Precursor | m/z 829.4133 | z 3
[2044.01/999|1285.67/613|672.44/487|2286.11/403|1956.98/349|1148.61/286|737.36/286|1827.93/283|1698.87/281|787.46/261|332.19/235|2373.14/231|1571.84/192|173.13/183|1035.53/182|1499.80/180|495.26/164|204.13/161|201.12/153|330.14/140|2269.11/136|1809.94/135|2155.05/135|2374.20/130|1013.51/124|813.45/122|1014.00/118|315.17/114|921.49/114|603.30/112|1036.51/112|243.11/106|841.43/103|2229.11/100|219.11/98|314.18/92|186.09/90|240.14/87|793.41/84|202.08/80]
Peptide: LSGGQSEEQATIHLNAINQYQGK
ID confidence: 99%
Lower-ranked matches: nothing close
PTMs: none | Calculated monoisotopic mass: 2485.2197 Da | Mass error: -0.7 ppm | Cleavages seen: 17 of 22 | Species: Nematostella vectensis | Cleavage: one end was not made by the enzyme | Residues the ladder does not order: Q9-A10, T11-I12, A16-I17, N18-Q19, G22-K23
Peak annotations:
2044.01,y18
1285.67,y11
2286.11,y21
1956.98,y17
1148.61,y10
737.36,y6
1827.93,y16
1698.87,y15
332.19,y3
2373.14,y22
173.13,a2
1035.53,y9
1499.80,y13
495.26,y4
204.13,y2
201.12,b2
330.14,int SGGQ
2269.11,y21-NH3
1809.94,y16-H2O
2155.05,b20
1013.51,y18-H2O(2+)
1014.00,y18-NH3(2+)
315.17,b4
921.49,y8
243.11,int NQ
841.43,y15-NH3(2+)
2229.11,y20
314.18,y3-H2O
186.09,int GQ
240.14,b3-H2O
202.08,int SGG

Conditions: The specimen is from Nematostella vectensis. Digestion was done with trypsin. What were the spectra measured on? Q Exactive. Charge deconvolution was applied to those fragments whose charge was readable.